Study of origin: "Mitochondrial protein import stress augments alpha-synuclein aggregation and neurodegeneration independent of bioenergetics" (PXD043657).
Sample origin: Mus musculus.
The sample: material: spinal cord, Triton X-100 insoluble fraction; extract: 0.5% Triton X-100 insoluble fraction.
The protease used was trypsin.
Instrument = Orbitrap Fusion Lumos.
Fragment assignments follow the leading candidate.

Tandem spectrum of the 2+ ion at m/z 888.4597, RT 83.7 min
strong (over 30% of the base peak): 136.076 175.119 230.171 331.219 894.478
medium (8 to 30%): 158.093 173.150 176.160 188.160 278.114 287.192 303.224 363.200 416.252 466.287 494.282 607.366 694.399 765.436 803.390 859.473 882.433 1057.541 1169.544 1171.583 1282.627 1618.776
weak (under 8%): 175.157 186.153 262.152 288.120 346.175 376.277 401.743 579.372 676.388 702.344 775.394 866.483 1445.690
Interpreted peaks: 136.076 [Y immonium], 158.093 [y1-NH3], 175.119 [y1], 230.171 [whole tag], 262.152 [y2], 278.114 [int(YN)], 288.120 [int(SAE)], 303.224 [a1], 331.219 [b1], 346.175 [y3-NH3], 363.200 [y3], 466.287 [a2], 494.282 [b2], 579.372 [a3], 607.366 [b3], 676.388 [b4-H2O], 694.399 [b4], 702.344 [y6-NH3], 765.436 [b5], 866.483 [a6], 882.433 [y7], 894.478 [b6], 1057.541 [b7], 1169.544 [y10], 1171.583 [b8], 1282.627 [y11], 1445.690 [y12]
Hits:
  (tmt)-TYLSAEYNLETSR 99%
Molecular formula: C75[13C]4H123N18[15N]O27
Theoretical neutral mass: 1774.8940 Da
Intensity explained: 81%
Backbone bonds with an ion: 11 of 12
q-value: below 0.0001
Residues the ladder does not order: L9-E10